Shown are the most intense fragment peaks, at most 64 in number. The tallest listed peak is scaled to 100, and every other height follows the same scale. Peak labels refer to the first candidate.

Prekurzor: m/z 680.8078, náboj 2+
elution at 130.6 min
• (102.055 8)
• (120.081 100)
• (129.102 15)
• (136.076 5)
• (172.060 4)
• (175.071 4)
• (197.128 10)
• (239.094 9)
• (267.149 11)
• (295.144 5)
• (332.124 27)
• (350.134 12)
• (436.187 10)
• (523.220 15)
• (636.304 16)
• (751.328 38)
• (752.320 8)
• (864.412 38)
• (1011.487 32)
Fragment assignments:
y3	436.19
y4	523.22
y5	636.30
y6	751.33
y7	864.41
y8	1011.49
b3	350.13
y1-H2O	129.10
b3-H2O	332.12
a2	175.07
int(FF-CO)	267.15
int(FF)	295.14
immonium E	102.06
immonium F	120.08
Proposed sequence: DSFFLDLSC(+57.02)EK
P(correct): 0.99
Molecular formula: C60H89N13O21S
Theoretical neutral mass: 1359.6017 Da
Precursor mass error: -0.5 ppm
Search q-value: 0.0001
Protein match: Nuclear valosin-containing protein-like (NVL, O15381)
Location: 184-194
Measured neutral mass: 1359.601 Da
Order not fixed by the main ion series: D1-F3, C9-K11

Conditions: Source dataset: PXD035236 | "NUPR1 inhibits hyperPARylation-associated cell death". The sample under study is from Homo sapiens. Recorded for this sample: strain: MiaPaCa-2; material: cell lysate immunoprecipitate; genotype: Flag-NUPR1 overexpression; treatment: control (complete DMEM); time: 24 h; extract: anti-Flag immunoprecipitation. The protease here was trypsin. Note that the data were acquired on Q Exactive Plus with HCD fragmentation.